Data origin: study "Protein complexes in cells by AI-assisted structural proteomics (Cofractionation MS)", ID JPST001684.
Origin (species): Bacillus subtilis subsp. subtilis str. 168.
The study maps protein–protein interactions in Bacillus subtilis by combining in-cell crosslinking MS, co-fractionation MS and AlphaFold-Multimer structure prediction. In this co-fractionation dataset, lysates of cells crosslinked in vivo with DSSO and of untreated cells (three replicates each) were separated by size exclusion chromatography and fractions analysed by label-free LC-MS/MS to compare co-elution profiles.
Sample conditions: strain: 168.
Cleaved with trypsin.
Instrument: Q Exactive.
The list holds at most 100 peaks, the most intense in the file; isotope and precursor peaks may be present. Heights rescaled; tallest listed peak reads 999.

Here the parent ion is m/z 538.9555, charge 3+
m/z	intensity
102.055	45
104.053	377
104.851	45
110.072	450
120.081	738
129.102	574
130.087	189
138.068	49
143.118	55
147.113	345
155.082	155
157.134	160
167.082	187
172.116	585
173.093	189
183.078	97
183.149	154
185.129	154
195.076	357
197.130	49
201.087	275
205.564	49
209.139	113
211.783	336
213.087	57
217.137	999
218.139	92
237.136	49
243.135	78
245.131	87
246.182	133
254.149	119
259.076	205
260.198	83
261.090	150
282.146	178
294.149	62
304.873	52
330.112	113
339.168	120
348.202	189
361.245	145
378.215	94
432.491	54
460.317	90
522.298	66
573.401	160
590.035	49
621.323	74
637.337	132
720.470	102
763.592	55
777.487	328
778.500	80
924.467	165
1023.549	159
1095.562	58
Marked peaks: 147.11 = y1 | 246.18 = y2 | 522.30 = y4 | 924.47 = y8 | 1023.55 = y9 | 637.34 = y11²⁺ | 245.13 = b2 | 129.10 = y1-H2O | 130.09 = y1-NH3 | 217.14 = a2 | 348.20 = int. PLH | 102.06 = immonium E | 104.05 = immonium M | 110.07 = immonium H | 120.08 = immonium F | 218.14 = a2 M+1
Best candidate: MLPLHVSSLDFEVK (confident, 99%)
Mods: none
Chemical formula: C74H119N17O21S
Precursor error: -2.5 ppm
Cleavages seen: 7 of 13
Residues the ladder does not order: M1-L2, L4-H5, S7-D10, F11-E12